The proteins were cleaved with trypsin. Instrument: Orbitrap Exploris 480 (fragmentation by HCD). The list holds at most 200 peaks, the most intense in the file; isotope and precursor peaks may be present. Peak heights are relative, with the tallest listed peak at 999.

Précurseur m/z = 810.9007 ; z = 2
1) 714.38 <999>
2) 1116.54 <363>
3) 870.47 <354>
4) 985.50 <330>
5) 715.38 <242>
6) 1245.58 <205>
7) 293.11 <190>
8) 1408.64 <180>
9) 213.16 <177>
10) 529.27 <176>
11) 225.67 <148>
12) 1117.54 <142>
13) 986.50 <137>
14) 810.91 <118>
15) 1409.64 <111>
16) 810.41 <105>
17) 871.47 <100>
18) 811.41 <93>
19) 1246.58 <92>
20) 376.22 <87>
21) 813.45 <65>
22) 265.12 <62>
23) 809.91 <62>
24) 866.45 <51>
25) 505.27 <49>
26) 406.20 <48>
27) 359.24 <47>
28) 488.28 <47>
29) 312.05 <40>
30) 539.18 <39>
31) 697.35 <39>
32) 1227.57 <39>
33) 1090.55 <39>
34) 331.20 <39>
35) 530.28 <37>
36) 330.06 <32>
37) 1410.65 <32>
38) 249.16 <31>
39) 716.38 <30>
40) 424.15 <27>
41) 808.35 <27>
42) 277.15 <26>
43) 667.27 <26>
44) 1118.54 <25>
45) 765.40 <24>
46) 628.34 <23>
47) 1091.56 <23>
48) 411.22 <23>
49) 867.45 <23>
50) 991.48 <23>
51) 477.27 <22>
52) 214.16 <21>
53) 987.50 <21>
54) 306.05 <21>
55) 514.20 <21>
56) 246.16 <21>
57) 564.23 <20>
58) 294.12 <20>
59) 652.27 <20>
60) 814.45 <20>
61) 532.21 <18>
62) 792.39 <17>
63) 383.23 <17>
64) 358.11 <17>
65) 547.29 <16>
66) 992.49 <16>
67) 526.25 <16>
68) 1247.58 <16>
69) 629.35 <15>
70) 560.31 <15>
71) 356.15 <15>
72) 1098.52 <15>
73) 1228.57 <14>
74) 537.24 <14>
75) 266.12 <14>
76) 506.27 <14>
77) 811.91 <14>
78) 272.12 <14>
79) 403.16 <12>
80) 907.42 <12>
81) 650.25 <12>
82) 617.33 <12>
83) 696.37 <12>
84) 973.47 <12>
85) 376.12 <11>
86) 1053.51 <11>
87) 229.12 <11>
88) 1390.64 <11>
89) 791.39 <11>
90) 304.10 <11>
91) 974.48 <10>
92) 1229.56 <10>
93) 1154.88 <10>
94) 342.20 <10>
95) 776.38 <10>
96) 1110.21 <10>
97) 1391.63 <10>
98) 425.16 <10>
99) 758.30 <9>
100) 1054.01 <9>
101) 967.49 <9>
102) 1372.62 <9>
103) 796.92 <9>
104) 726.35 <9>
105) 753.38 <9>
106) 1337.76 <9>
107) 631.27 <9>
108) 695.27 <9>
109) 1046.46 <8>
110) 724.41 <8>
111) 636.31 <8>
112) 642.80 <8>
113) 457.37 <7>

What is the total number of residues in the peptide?
14 residues long.

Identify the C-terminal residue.
Arginine [R].

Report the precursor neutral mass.
1619.787 Da, where the mass equals 2 times (m/z − 1.00728).

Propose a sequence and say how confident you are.
VLYEMDGVPEELAR
Estimated confidence: 99%

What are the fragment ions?
246.16 y2; 359.24 y3; 488.28 y4; 617.33 y5; 714.38 y6; 813.45 y7; 870.47 y8; 985.50 y9; 1116.54 y10; 1245.58 y11; 1408.64 y12; 213.16 b2; 376.22 b3; 505.27 b4; 636.31 b5; 808.35 b7; 907.42 b8; 696.37 y6-H2O; 697.35 y6-NH3; 967.49 y9-H2O; 1098.52 y10-H2O; 1227.57 y11-H2O; 1390.64 y12-H2O; 477.27 a4; 249.16 internal-LY-CO; 265.12 internal-YE-CO; 272.12 internal-DGV; 277.15 internal-LY; 293.11 internal-YE; 304.10 internal-MDG; 356.15 internal-PEE; 358.11 internal-EMD-H2O; 376.12 internal-EMD; 403.16 internal-MDGV; 406.20 internal-LYE; 424.15 internal-YEM; 537.24 internal-LYEM; 539.18 internal-YEMD; 214.16 b2 13C; 266.12 internal-YE-CO 13C; 294.12 internal-YE 13C; 425.16 internal-YEM 13C; 506.27 b4 13C; 715.38 y6 13C; 716.38 y6 13C2; 814.45 y7 13C; 871.47 y8 13C; 986.50 y9 13C; 987.50 y9 13C2; 1117.54 y10 13C; 1118.54 y10 13C2; 1228.57 y11-H2O 13C; 1246.58 y11 13C; 1247.58 y11 13C2; 1391.63 y12-H2O 13C; 1409.64 y12 13C; 1410.65 y12 13C2

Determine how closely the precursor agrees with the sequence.
With a calculated m/z of 810.9005, the error comes to +0.2 ppm.

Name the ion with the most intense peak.
The peak at m/z 714.38 belongs to y6, i.e. the last 6 residues (PEELAR), charge 1+.